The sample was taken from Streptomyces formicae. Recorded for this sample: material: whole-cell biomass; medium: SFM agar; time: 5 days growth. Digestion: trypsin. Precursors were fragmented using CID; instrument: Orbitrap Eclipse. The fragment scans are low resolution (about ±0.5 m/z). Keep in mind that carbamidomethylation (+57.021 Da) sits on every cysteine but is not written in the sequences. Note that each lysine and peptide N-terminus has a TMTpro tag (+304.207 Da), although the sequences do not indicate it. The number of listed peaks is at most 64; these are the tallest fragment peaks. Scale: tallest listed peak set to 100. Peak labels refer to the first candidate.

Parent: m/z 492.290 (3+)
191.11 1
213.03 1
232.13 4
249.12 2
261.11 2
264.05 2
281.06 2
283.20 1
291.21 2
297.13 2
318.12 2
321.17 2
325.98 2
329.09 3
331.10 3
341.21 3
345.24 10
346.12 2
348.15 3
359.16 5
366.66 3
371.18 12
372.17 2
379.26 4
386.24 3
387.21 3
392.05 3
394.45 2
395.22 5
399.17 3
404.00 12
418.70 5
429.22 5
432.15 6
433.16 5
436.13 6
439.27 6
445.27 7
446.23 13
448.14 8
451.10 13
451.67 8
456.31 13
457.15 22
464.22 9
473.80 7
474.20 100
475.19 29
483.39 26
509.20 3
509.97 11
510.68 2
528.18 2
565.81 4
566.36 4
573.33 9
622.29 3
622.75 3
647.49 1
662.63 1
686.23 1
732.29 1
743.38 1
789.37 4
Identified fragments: 232.13 is y(2)+ +GR | 345.24 is y(3)+ +L | 573.33 is y(5)+ +DL | 789.37 is b(5)+ | 451.67 is b(6)++ +L
Hits:
- LENAGLDLLGR, probable
Modified residues: only the fixed ones
Formula: C58[13C]7H112N16[15N]2O20
Matched intensity: 8%
Bond coverage: 4 of 10
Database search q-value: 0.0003
Order not fixed by the main ion series: L1-G5, D7-L8, G10-R11